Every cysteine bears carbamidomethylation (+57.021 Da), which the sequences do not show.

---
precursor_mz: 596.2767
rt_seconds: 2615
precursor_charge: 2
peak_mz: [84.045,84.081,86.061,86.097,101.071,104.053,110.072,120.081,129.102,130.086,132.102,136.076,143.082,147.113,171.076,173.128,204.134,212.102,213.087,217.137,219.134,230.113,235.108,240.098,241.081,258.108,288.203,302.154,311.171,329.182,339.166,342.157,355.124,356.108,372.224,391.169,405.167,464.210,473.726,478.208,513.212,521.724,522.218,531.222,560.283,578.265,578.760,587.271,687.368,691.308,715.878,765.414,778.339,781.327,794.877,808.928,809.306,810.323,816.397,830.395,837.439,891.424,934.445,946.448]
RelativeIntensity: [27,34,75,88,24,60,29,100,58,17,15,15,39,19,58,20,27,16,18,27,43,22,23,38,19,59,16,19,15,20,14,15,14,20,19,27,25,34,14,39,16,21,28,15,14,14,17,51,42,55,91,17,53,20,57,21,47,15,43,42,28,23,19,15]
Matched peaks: y1 132.102 | y2 219.134 | y5 560.283 | y8 934.445 | b2 258.108 | b2-H2O 240.098 | b2-NH3 241.081 | b3-H2O 355.124 | b3-NH3 356.108 | b7-NH3++ 405.167 | b8-H2O++ 478.208 | b9-H2O++ 521.724 | b9-NH3++ 522.218 | a1 101.071 | a2 230.113 | parent-H2O++ 587.271 | GHF internal 342.157 | immonium E-H2O 84.045 | immonium K-NH3 84.081 | immonium L/I 86.097 | immonium M 104.053 | immonium H 110.072 | immonium F 120.081
Possible sequences: {"QEDMKGHFSI": "low, 55%", "anything else": "low, 45%"}
Precursor neutral mass: 1190.539 Da

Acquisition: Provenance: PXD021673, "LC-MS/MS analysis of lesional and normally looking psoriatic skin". Derived from Homo sapiens. The sample: material: healthy skin; clinical group: healthy volunteer. Digestion enzyme: trypsin. The instrument in this experiment was Q Exactive; ions were fragmented by HCD.